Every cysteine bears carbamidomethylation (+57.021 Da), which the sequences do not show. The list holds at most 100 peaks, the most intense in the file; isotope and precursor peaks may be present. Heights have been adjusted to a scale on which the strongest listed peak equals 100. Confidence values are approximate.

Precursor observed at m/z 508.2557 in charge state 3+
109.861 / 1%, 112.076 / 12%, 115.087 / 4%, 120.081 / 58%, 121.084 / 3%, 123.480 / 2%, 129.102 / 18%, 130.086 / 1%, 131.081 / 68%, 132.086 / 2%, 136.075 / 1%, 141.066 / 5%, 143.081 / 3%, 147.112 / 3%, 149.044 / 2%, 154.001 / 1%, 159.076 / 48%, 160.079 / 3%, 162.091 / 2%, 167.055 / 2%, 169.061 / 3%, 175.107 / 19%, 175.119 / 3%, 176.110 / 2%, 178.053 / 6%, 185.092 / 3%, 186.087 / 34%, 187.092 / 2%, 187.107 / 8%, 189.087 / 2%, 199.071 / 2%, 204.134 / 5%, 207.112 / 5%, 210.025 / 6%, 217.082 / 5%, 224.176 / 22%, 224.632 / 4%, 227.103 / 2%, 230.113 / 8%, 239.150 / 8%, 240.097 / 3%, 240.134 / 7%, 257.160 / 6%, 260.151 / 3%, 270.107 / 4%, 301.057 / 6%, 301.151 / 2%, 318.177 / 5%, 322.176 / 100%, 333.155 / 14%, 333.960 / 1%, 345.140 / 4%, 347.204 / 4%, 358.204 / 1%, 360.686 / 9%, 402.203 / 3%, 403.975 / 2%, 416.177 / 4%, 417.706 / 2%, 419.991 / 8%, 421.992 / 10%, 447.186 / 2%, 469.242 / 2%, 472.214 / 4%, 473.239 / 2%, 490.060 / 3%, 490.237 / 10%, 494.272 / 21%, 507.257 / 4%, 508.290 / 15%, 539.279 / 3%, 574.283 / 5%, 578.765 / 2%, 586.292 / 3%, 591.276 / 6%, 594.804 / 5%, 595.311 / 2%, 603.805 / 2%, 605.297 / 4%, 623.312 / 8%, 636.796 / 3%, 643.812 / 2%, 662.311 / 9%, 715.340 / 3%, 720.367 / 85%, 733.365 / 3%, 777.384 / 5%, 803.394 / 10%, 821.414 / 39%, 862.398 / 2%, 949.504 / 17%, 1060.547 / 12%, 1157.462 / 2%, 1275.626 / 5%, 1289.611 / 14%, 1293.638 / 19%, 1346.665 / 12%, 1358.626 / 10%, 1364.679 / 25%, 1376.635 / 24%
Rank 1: SAASEQKTPEFTAR
Confidence: very high
Mods: none
Elemental formula: C64H103N19O24
Calculated mass: 1521.7423 Da
Mass error: +1.9 ppm
Backbone bonds with an ion: 10 of 13
Source protein: Tetratricopeptide repeat-containing protein (SAMN05444388_10615, A0A1M5PRA7)
Position in protein: 450-463
Taxon: Flavobacterium johnsoniae
Residues the ladder does not order: S1-A2, E5-Q6, T12-A13
Fragment assignments: 720.367: y6 | 131.081: a2 | 120.081: imm F | 159.076: b2 | 821.414: y7 | 1364.679: y12 | 494.272: y4 | 1293.638: y11 | 949.504: y8 | 1060.547: y9-NH3 | 1346.665: y12-H2O | 803.394: b8 | 360.686: y6++ | 230.113: b3 | 623.312: y5 | 257.160: internal-QK | 141.066: b2-H2O | 1275.626: y11-H2O | 594.804: y10-H2O++ | 217.082: internal-SE | 605.297: y5-H2O | 347.204: y3 | 416.177: internal-ASEQ | 115.087: internal-AA-CO | 345.140: internal-SEQ | 121.084: imm F 13C | 175.119: y1 | 143.081: internal-AA | 402.203: b8++ | 160.079: b2 13C | 603.805: y10++ | 132.086: a2 13C | 227.103: internal-PE | 595.311: y10-H2O++ 13C | 199.071: internal-SE-H2O | 189.087: internal-SE-CO

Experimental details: The analysed material came from Flavobacterium johnsoniae. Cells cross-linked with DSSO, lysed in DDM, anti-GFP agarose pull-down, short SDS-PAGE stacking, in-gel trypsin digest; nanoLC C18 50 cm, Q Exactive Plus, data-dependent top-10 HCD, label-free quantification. Sample conditions: strain: CJ1827 (streptomycin-resistant derivative of ATCC 17061); material: cell lysate; medium: Casitone Yeast Extract (CYE); extract: anti-GFP co-immunoprecipitation after DSSO cross-linking. Proteins were cut into peptides with trypsin. Instrument of acquisition: Q Exactive Plus. The peak lists were processed by MaxQuant, which moves fragments of known charge to their 1+ m/z.